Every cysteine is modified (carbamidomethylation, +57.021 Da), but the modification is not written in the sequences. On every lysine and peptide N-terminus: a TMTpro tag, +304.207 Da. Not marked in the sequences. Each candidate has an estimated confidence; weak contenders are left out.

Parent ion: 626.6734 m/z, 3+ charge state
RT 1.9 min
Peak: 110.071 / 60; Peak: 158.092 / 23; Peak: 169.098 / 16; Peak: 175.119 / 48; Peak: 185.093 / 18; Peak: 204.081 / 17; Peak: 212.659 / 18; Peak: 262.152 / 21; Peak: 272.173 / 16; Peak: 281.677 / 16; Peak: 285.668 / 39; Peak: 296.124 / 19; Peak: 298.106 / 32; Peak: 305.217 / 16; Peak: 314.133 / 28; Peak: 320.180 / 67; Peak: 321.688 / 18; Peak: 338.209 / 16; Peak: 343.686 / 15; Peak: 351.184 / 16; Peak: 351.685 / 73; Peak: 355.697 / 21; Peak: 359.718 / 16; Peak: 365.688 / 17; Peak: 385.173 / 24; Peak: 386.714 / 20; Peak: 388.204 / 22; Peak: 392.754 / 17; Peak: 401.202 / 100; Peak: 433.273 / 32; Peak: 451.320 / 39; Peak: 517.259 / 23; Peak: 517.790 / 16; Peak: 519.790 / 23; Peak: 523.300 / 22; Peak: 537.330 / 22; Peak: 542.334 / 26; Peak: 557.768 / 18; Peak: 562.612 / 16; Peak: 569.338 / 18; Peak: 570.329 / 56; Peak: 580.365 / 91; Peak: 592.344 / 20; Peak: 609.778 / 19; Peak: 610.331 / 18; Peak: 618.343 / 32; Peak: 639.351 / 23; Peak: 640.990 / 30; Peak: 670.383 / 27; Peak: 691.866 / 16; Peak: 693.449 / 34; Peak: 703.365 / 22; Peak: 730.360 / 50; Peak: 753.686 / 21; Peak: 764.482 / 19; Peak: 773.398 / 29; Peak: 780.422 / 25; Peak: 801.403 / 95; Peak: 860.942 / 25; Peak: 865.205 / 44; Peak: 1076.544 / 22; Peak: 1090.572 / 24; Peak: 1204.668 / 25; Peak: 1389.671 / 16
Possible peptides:
- AGHCAPSEAIEK, 0.99
Molecular formula: C68[13C]14H134N18[15N]4O25S | Calculated mass: 1876.9962 Da | Precursor mass error: +1.1 ppm | Intensity explained: 41% | Backbone bonds with an ion: 8 of 11 | From protein: Serine/threonine-protein phosphatase 2A activator (PTPA, Q15257) | Residues: 100-111 | Order not fixed by the main ion series: A1-G2, P6-E8
What each peak is: imm(H) (110.071); y2-H2O 2+ (281.677); b3 2+ (285.668); internal PSE-H2O (296.124); internal PSE (314.133); b4 2+ (365.688); internal APSE (385.173); b5 2+ (401.202); b2 (433.273); y1 (451.320); a3 (542.334); b8 2+ (557.768); b3 (570.329); y2 (580.365); y3 (693.449); b4 (730.360); y4 (764.482); b5 (801.403)

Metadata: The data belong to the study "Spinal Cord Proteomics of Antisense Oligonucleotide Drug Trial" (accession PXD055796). The sample comes from Homo sapiens. Urea lysis, LysC/trypsin digestion, HLB desalting, TMT labelling with a pooled internal standard per batch, high-pH reversed-phase offline fractionation, nano C18 180-min gradient, data-dependent HCD MS/MS on Orbitrap Astral. Recorded for this sample: run type: fraction series; material: spinal cord tissue; extract: high-pH reversed-phase peptide fraction; fraction: 62. Protein cleavage by trypsin. Fragmentation by HCD; spectra measured on Orbitrap Astral.